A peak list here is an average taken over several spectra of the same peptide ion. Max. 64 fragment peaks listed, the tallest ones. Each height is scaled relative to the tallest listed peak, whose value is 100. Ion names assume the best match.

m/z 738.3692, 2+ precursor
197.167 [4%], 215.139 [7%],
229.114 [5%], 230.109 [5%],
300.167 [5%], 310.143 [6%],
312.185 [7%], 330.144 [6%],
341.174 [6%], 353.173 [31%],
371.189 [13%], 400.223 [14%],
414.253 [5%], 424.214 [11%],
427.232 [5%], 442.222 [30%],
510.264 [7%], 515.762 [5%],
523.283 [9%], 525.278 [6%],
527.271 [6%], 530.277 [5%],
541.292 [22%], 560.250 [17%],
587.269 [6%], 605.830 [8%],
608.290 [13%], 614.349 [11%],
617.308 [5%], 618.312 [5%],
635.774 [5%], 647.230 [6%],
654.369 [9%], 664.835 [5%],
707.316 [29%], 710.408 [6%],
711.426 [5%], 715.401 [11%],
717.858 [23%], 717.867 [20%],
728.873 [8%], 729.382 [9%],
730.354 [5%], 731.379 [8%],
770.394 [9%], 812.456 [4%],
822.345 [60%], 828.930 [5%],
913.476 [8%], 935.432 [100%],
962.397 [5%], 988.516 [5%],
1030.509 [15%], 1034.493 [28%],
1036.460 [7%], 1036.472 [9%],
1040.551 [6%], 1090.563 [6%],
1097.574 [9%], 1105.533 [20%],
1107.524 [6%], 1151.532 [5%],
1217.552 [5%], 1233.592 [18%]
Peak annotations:
215.139,a2
229.114,internal-LD
353.173,b3-H2O
371.189,b3
400.223,y3
424.214,b4-H2O
442.222,b4
523.283,b5-H2O
541.292,b5
560.250,y4
608.290,y10-H2O++
617.308,y10++
654.369,b6
664.835,y11-H2O++
707.316,y5
822.345,y6
935.432,y7
1034.493,y8
1105.533,y9
1233.592,y10
Leading candidate: EIQAVLDFC(cam)PQR (99%)
Modified residues: carbamidomethylation on C9
Calculated mass: 1474.7238 Da
Matched intensity: 59%
Bonds covered: 8 of 11

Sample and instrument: The material is from Zea mays. Fragmentation mode: CID.